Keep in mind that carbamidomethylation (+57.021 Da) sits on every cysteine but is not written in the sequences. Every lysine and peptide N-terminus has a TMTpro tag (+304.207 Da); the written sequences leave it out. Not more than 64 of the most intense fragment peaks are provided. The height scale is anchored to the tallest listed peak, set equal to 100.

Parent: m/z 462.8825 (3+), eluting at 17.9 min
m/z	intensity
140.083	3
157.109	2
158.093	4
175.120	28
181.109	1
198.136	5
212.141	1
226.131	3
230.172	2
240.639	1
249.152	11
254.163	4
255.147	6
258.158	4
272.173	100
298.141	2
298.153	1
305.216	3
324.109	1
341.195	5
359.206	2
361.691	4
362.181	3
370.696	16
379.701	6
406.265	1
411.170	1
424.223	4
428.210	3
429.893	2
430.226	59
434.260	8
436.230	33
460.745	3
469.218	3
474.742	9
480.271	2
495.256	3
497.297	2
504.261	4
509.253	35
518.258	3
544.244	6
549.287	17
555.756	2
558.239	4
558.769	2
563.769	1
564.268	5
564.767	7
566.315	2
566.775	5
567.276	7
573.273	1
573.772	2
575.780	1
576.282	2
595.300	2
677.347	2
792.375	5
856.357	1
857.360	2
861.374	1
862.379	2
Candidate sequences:
#1 EDQDRS[Phospho]PR (confident)
Modifications: phosphorylation on S6
Elemental formula: C46[13C]7H89N16[15N]2O23P
Monoisotopic mass: 1385.6261 Da
Mass error: -0.3 ppm
Explained intensity: 70%
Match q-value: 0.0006
Protein: Germinal-center associated nuclear protein (MCM3AP, O60318)
Residues: 295-302
Organism: Homo sapiens
Measured neutral mass: 1385.626 Da
Annotation: 272.173: y2; 430.226: precursor-H3PO4+++; 509.253: b6-H3PO4++; 175.120: y1; 549.287: b2; 370.696: y6-H3PO4++; 249.152: y4-H3PO4++; 474.742: b5++; 434.260: b1; 255.147: y2-NH3; 792.375: b4; 341.195: y3-H3PO4; 254.163: y2-H2O; 158.093: y1-NH3; 558.239: b6++; 305.216: whole tag; 428.210: y7-H3PO4++; 497.297: y4-H3PO4; 298.141: y4++; 157.109: y1-H2O; 677.347: b3; 406.265: a1; 411.170: y6-NH3++; 324.109: int. RS[Phospho]

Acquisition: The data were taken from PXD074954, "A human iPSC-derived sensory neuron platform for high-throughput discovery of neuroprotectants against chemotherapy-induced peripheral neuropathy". The biological material was derived from Homo sapiens. Conditions of this sample: run type: fraction series; extract: Fe-NTA phosphopeptide enrichment; fraction: 17. The proteins were cleaved with trypsin. Which instrument and fragmentation? Orbitrap Ascend and HCD.